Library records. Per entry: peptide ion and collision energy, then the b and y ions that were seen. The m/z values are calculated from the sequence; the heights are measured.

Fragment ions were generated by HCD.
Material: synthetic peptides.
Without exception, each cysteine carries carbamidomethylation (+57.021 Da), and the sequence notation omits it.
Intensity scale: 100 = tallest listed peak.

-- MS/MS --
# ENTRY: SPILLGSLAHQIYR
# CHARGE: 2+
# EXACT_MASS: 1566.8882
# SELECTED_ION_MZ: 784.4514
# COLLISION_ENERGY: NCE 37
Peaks
175.119|19 (y1) / 185.092|41 (b2) / 298.176|74 (b3) /
338.182|7 (y2) / 411.260|32 (b4) / 451.266|7 (y3) /
494.272|1 (y8++) / 522.783|4 (y9++) / 524.344|5 (b5) /
579.325|17 (y4) / 635.867|2 (y11++) / 716.384|19 (y5) /
787.421|21 (y6) / 900.505|11 (y7) / 987.537|18 (y8) /
1044.558|100 (y9) / 1157.643|65 (y10) / 1270.727|32 (y11) /
1383.811|9 (y12)

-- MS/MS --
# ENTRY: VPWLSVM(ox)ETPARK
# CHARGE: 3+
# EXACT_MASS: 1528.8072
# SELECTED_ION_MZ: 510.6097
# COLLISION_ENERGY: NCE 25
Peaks
197.128|22 (b2) / 236.156|9 (y4++) / 286.679|9 (y5++) /
383.208|6 (b3) / 424.718|9 (y7++) / 471.304|72 (y4) /
474.253|3 (y8++) / 496.292|3 (b4) / 517.769|25 (y9++) /
572.352|12 (y5) / 574.311|37 (y10++) / 583.324|6 (b5) /
667.350|100 (y11++) / 682.392|12 (b6) / 701.394|19 (y6) /
715.877|59 (y12++) / 829.428|6 (b7) / 848.429|3 (y7) /
958.470|9 (b8) / 1034.530|6 (y9)

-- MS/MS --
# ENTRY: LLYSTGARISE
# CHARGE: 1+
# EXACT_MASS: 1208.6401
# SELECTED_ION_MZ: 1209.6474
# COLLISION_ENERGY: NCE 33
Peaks
227.175|65 (b2) / 235.092|8 (y2) / 348.177|7 (y3) /
390.239|28 (b3) / 477.271|11 (b4) / 504.278|20 (y4) /
575.315|15 (y5) / 578.318|4 (b5) / 632.336|32 (y6) /
635.340|7 (b6) / 706.377|12 (b7) / 733.384|23 (y7) /
820.416|22 (y8) / 862.478|100 (b8) / 975.562|17 (b9) /
983.479|17 (y9) / 1062.594|40 (b10) / 1096.563|5 (y10)

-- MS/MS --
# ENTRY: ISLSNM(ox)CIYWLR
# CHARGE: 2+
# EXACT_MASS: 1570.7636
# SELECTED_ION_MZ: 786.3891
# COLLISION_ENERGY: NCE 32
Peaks
175.119|48 (y1) / 201.123|37 (b2) / 288.203|40 (y2) /
474.282|63 (y3) / 529.252|5 (y7++) / 586.273|6 (y8++) /
637.346|100 (y4) / 662.318|3 (b6) / 686.331|4 (y10++) /
750.430|28 (y5) / 822.348|4 (b7) / 910.460|53 (y6) /
1057.496|17 (y7) / 1171.539|21 (y8) / 1258.571|39 (y9) /
1371.655|9 (y10) / 1458.687|11 (y11)

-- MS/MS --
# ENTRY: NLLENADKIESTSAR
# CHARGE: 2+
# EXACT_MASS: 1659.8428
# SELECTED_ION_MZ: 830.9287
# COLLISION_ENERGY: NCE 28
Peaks
228.134|67 (b2) / 341.218|44 (b3) / 470.261|11 (b4) /
521.268|33 (y5) / 596.302|22 (y11++) / 650.310|44 (y6) /
655.341|11 (b6) / 660.823|33 (y12++) / 717.365|100 (y13++) /
763.394|44 (y7) / 773.907|22 (y14++) / 891.489|44 (y8) /
1006.516|44 (y9) / 1011.547|11 (b9) / 1077.553|33 (y10) /
1191.596|56 (y11) / 1320.639|56 (y12) / 1433.723|22 (y13)

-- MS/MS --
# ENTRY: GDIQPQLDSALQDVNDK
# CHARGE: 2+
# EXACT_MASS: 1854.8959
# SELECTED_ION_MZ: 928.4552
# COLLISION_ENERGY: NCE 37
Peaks
147.113|33 (y1) / 173.056|23 (b2) / 262.140|50 (y2) /
286.140|92 (b3) / 376.183|100 (y3) / 414.198|10 (b4) /
475.251|71 (y4) / 511.251|10 (b5) / 590.278|75 (y5) /
639.310|4 (b6) / 718.337|56 (y6) / 721.860|13 (y13++) /
831.421|54 (y7) / 842.431|4 (y15++) / 902.458|33 (y8) /
989.490|63 (y9) / 1104.517|56 (y10) / 1217.601|54 (y11) /
1345.659|8 (y12) / 1442.712|62 (y13)

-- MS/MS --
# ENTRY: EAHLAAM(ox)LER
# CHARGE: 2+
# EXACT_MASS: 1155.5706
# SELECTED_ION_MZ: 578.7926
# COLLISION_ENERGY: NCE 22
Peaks
175.119|7 (y1) / 304.162|3 (y2) / 338.146|37 (b3) /
417.246|3 (y3) / 451.230|23 (b4) / 478.753|100 (y8++) /
514.271|17 (y9++) / 522.267|14 (b5) / 564.281|6 (y4) /
593.304|4 (b6) / 635.318|21 (y5) / 706.355|46 (y6) /
740.340|1 (b7) / 819.439|24 (y7) / 853.424|2 (b8) /
956.498|2 (y8) / 982.466|3 (b9)

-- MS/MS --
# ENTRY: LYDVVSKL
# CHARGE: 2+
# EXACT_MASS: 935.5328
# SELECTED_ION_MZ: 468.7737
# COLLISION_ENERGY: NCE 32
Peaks
132.102|9 (y1) / 260.197|67 (y2) / 277.155|31 (b2) /
347.229|100 (y3) / 392.182|54 (b3) / 412.232|2 (y7++) /
446.297|51 (y4) / 491.250|5 (b4) / 545.366|33 (y5) /
660.393|93 (y6) / 805.445|4 (b7) / 823.456|41 (y7)

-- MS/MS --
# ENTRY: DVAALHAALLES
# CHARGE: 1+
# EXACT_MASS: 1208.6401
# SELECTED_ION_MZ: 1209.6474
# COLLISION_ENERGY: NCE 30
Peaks
215.103|2 (b2) / 286.140|14 (b3) / 357.177|36 (b4) /
470.261|20 (b5) / 607.320|67 (b6) / 678.357|83 (b7) /
740.394|22 (y7) / 749.394|100 (b8) / 853.478|3 (y8) /
862.478|67 (b9) / 924.515|2 (y9) / 975.562|28 (b10) /
995.552|1 (y10) / 1094.620|2 (y11) / 1104.605|21 (b11)

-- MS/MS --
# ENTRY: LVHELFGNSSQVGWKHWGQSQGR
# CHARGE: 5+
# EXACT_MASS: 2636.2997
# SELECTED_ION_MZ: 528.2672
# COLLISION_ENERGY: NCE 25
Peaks
213.160|2 (b2) / 232.140|2 (y2) / 240.134|2 (b4++) /
296.676|5 (b5++) / 350.219|6 (b3) / 360.199|2 (y3) /
370.211|5 (b6++) / 398.721|1 (b7++) / 409.699|6 (y7++) /
442.887|4 (y11+++) / 447.231|9 (y4) / 455.743|2 (b8++) /
475.909|4 (y12+++) / 478.228|6 (y8++) / 479.261|29 (b4) /
499.259|4 (b9++) / 518.596|5 (y13+++) / 542.276|7 (y9++) /
542.775|5 (b10++) / 547.606|28 (y14+++) / 575.290|4 (y5) /
576.617|59 (y15+++) / 592.345|48 (b5) / 614.631|40 (y16+++) /
632.311|24 (y6) / 633.638|100 (y17+++) / 635.315|6 (y10++) /
663.826|47 (y11++) / 682.661|19 (y18+++) / 713.360|25 (y12++) /
739.414|11 (b6) / 777.390|8 (y13++) / 777.889|8 (b14++) /
796.435|9 (b7) / 818.390|7 (y7) / 820.906|8 (y14++) /
864.422|5 (y15++) / 910.478|2 (b8) / 955.449|5 (y8)

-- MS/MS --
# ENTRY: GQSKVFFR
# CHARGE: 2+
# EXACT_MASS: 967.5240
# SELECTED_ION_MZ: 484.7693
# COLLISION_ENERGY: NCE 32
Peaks
175.119|25 (y1) / 186.087|37 (b2) / 273.119|7 (b3) /
322.187|12 (y2) / 348.713|6 (y5++) / 392.229|12 (y6++) /
401.214|1 (b4) / 456.259|2 (y7++) / 469.256|59 (y3) /
500.283|7 (b5) / 568.324|93 (y4) / 647.351|2 (b6) /
696.419|36 (y5) / 783.451|100 (y6)

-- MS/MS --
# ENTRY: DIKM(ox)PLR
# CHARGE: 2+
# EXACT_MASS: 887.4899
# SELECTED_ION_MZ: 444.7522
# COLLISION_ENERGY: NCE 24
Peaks
175.119|8 (y1) / 229.118|9 (b2) / 330.697|95 (y5++) /
357.213|8 (b3) / 385.256|39 (y3) / 387.239|100 (y6++) /
504.249|6 (b4) / 532.291|49 (y4) / 660.386|38 (y5) /
714.385|2 (b6)

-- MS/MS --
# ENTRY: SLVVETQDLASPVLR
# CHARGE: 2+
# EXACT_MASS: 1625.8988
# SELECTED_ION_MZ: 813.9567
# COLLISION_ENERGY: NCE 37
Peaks
175.119|31 (y1) / 201.123|100 (b2) / 288.203|6 (y2) /
300.192|59 (b3) / 399.260|6 (b4) / 484.324|34 (y4) /
528.303|3 (b5) / 571.356|38 (y5) / 642.393|39 (y6) /
755.477|53 (y7) / 870.504|34 (y8) / 998.563|28 (y9) /
1099.611|48 (y10) / 1228.653|46 (y11) / 1327.722|26 (y12) /
1426.790|2 (y13)

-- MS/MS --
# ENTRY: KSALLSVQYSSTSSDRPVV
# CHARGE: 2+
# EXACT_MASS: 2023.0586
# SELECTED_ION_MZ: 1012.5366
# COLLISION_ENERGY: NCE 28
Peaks
216.134|18 (b2) / 314.207|16 (y3) / 400.255|54 (b4) /
470.309|62 (y4) / 513.340|94 (b5) / 600.372|31 (b6) /
672.367|10 (y6) / 699.440|72 (b7) / 759.400|31 (y7) /
827.499|51 (b8) / 855.936|37 (b16++) / 860.447|25 (y8) /
947.479|50 (y9) / 948.489|22 (y18++) / 953.997|40 (b18++) /
990.562|49 (b9) / 1034.511|100 (y10) / 1077.594|24 (b10) /
1164.626|10 (b11) / 1197.575|84 (y11) / 1325.633|82 (y12) /
1424.702|37 (y13) / 1511.734|62 (y14)